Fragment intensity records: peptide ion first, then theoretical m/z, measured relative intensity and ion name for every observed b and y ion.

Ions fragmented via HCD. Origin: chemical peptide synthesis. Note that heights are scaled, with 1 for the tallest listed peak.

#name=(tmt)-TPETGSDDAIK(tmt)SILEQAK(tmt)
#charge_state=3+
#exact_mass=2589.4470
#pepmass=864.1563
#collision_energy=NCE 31
mass/charge | rel. int. | ion
---: | ---: | ---:
331.218 | 1.00 | b1
376.276 | 0.23 | y1
447.313 | 0.16 | y2
557.313 | 0.11 | b3
575.371 | 0.22 | y3
658.361 | 0.05 | b4
687.940 | 0.14 | y8++
704.414 | 0.22 | y4
744.482 | 0.07 | y9++
780.000 | 0.69 | y10++
787.427 | 0.23 | b11++
802.414 | 0.01 | b6
817.498 | 0.27 | y5
830.943 | 0.14 | b12++
837.514 | 0.32 | y11++
887.485 | 0.20 | b13++
895.027 | 0.01 | y12++
917.441 | 0.18 | b7
930.582 | 0.08 | y6
938.543 | 0.03 | y13++
944.027 | 0.18 | b14++
967.054 | 0.07 | y14++
1008.549 | 0.19 | b15++
1017.614 | 0.30 | y7
1032.468 | 0.38 | b8
1072.578 | 0.11 | b16++
1082.099 | 0.03 | y16++
1108.097 | 0.09 | b17++
1130.625 | 0.93 | y17++
1374.872 | 0.04 | y8

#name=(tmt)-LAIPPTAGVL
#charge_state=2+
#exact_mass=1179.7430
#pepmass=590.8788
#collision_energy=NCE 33
mass/charge | rel. int. | ion
---: | ---: | ---:
132.102 | 0.03 | y1
231.170 | 0.05 | y2
343.254 | 0.03 | b1
414.291 | 0.12 | b2
527.375 | 1.00 | b3
557.329 | 0.01 | y6
624.428 | 0.03 | b4
654.382 | 0.07 | y7
822.529 | 0.07 | b6
893.566 | 0.03 | b7
950.587 | 0.38 | b8

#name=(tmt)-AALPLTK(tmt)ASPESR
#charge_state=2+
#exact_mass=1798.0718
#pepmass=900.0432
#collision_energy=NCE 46
mass/charge | rel. int. | ion
---: | ---: | ---:
175.119 | 0.21 | y1
262.151 | 0.28 | y2
301.207 | 0.75 | b1
372.244 | 1.00 | b2
485.328 | 0.34 | b3
488.246 | 0.10 | y4
575.278 | 0.05 | y5
577.389 | 0.02 | b7++
582.381 | 0.04 | b4
612.908 | 0.02 | b8++
646.315 | 0.06 | y6
656.424 | 0.02 | b9++
657.883 | 0.03 | y10++
695.465 | 0.05 | b5
796.513 | 0.02 | b6
1003.573 | 0.03 | y7
1104.621 | 0.03 | y8
1217.705 | 0.02 | y9
1314.758 | 0.16 | y10
1427.842 | 0.03 | y11
1498.879 | 0.03 | y12

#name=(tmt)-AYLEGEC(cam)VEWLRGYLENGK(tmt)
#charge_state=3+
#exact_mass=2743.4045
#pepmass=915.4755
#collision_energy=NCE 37
mass/charge | rel. int. | ion
---: | ---: | ---:
301.207 | 1.00 | b1
376.276 | 0.49 | y1
433.297 | 0.25 | y2
464.271 | 0.70 | b2
547.340 | 0.35 | y3
577.355 | 0.46 | b3
676.383 | 0.32 | y4
706.397 | 0.53 | b4
732.912 | 0.50 | y10++
763.419 | 0.17 | b5
789.467 | 0.27 | y5
868.437 | 0.13 | b12++
892.461 | 0.35 | b6
926.982 | 0.17 | y13++
952.530 | 0.12 | y6
1009.552 | 0.43 | y7
1020.015 | 0.31 | y15++
1052.492 | 0.20 | b7
1084.536 | 0.19 | y16++
1141.078 | 0.20 | y17++
1151.560 | 0.17 | b8
1222.609 | 0.23 | y18++
1280.603 | 0.25 | b9

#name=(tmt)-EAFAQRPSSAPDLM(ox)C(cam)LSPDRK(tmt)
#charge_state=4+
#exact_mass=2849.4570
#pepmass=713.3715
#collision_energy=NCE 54
mass/charge | rel. int. | ion
---: | ---: | ---:
266.692 | 0.18 | y2++
359.213 | 0.80 | b1
372.732 | 0.04 | y4++
376.276 | 0.45 | y1
430.250 | 1.00 | b2
466.761 | 0.07 | b6++
472.790 | 0.02 | y6++
532.377 | 0.10 | y2
577.318 | 0.78 | b3
602.320 | 0.08 | b9++
637.838 | 0.07 | b10++
640.324 | 0.04 | y15+++
648.355 | 0.42 | b4
743.878 | 0.28 | b12++
776.414 | 0.19 | b5
800.420 | 0.02 | b13++
831.489 | 0.03 | y5
1486.749 | 0.02 | b12

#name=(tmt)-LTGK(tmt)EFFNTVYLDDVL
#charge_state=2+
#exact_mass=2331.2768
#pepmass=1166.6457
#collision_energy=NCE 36
mass/charge | rel. int. | ion
---: | ---: | ---:
231.170 | 0.03 | y2
343.254 | 0.14 | b1
444.302 | 0.06 | b2
501.323 | 0.01 | b3
698.405 | 0.58 | b8++
748.929 | 1.00 | b9++
798.464 | 0.63 | b10++
858.581 | 0.03 | b4
879.995 | 0.31 | b11++
936.537 | 0.05 | b12++
987.624 | 0.06 | b5
994.051 | 0.11 | b13++
1051.564 | 0.23 | b14++
1134.692 | 0.04 | b6
1281.761 | 0.03 | b7
1395.804 | 0.04 | b8
1496.851 | 0.04 | b9
1595.920 | 0.02 | b10

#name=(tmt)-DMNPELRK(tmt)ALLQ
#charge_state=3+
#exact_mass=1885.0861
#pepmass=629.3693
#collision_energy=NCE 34
mass/charge | rel. int. | ion
---: | ---: | ---:
147.076 | 0.12 | y1
260.160 | 0.08 | y2
345.197 | 0.16 | b1
476.238 | 0.05 | b2
535.866 | 1.00 | y7++
590.281 | 0.24 | b3
648.914 | 0.11 | y9++
687.333 | 0.02 | b4
705.935 | 0.03 | y10++
757.432 | 0.03 | b9++
771.455 | 0.18 | y11++
801.540 | 0.03 | y5
813.974 | 0.04 | b10++
816.376 | 0.33 | b5
870.516 | 0.04 | b11++
929.460 | 0.02 | b6